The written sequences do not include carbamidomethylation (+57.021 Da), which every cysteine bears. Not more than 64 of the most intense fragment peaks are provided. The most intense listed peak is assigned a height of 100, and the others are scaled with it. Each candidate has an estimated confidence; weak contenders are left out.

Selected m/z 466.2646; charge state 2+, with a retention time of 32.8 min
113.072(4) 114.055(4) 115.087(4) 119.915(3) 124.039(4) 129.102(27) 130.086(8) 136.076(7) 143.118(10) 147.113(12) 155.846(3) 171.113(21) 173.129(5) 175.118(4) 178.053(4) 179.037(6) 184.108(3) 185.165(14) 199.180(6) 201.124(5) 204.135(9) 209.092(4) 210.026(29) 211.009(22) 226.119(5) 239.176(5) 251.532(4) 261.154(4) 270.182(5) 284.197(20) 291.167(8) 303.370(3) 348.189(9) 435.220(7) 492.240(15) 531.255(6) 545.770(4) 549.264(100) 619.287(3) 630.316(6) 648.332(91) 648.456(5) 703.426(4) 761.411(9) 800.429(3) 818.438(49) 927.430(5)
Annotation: y1-H2O = 129.102; y1-NH3 = 130.086; a2 = 143.118; y1 = 147.113; b2 = 171.113; y2 = 204.135; internal GIV = 270.182; b3 = 284.197; y3 = 291.167; y4 = 348.189; y5 = 435.220; y6 = 492.240; y7-H2O = 531.255; y7 = 549.264; y8-H2O = 630.316; y8 = 648.332; y9 = 761.411; y10-H2O = 800.429; y10 = 818.438
Ranked matches:
1. IGIVGGSGSGK (0.99)
Mods: none
Molecular formula: C39H70N12O14
Calculated monoisotopic mass: 930.5134 Da
Intensity explained: 71%
Bonds covered: 10 of 10
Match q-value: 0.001
Precursor neutral mass: 930.515 Da
Stretches of unproven order: none

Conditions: Digestion of the proteins employed trypsin. Instrument: Q Exactive, HCD.